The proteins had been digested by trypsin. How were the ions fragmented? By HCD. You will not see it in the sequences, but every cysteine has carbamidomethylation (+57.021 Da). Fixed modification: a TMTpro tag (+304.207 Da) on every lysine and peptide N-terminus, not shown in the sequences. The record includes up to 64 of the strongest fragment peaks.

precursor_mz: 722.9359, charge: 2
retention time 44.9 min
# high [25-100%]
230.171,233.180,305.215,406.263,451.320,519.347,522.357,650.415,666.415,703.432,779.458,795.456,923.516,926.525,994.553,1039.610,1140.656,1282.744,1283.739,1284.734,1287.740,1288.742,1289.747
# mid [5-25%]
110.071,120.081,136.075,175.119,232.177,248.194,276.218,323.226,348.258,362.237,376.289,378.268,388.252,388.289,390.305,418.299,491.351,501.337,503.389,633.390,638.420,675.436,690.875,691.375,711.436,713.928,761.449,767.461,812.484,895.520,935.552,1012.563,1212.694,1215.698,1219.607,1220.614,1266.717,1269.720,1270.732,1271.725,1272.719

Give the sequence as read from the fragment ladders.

The precursor at m/z 722.9359 with charge 2+ has a neutral mass of 1443.857 Da.

y series, reading in from the C-terminus, initial value water plus a proton (19.018):
y1 451.320: +432.302 = K(+304.21)
y2 522.357: +71.037 = A
y3 650.415: +128.058 = Q
y4 779.458: +129.043 = E
y5 926.525: +147.067 = F
y6 1039.610: +113.085 = L/I
The last y ion falls 405.25 short of MH+, which corresponds to T with the terminal +304.21

Here is the b series, read from the N-terminus and starting from a proton (1.007):
b1 406.263: +405.256 = T with the terminal +304.21
b2 519.347: +113.084 = L/I
b3 666.415: +147.068 = F
b4 795.456: +129.041 = E
b5 923.516: +128.060 = Q
b6 994.553: +71.037 = A
End of the b ladder to MH+ - H2O: 432.30 = K(+304.21)

So the match is TLFEQAK, and its mass works out to 1443.858 Da. The ladders do not distinguish L from I.

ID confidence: 99%
Assignments: 120.081 -> imm(F) | 305.215 -> whole tag | 378.268 -> a1+ | 406.263 -> b1+ | 451.320 -> y1+ | 491.351 -> a2+ | 501.337 -> b2-H2O+ | 519.347 -> b2+ | 522.357 -> y2+ | 633.390 -> y3-NH3+ | 638.420 -> a3+ | 650.415 -> y3+ | 666.415 -> b3+ | 713.928 -> precursor-H2O++ | 761.449 -> y4-H2O+ | 767.461 -> a4+ | 779.458 -> y4+ | 795.456 -> b4+ | 895.520 -> a5+ | 923.516 -> b5+ | 926.525 -> y5+ | 994.553 -> b6+ | 1039.610 -> y6+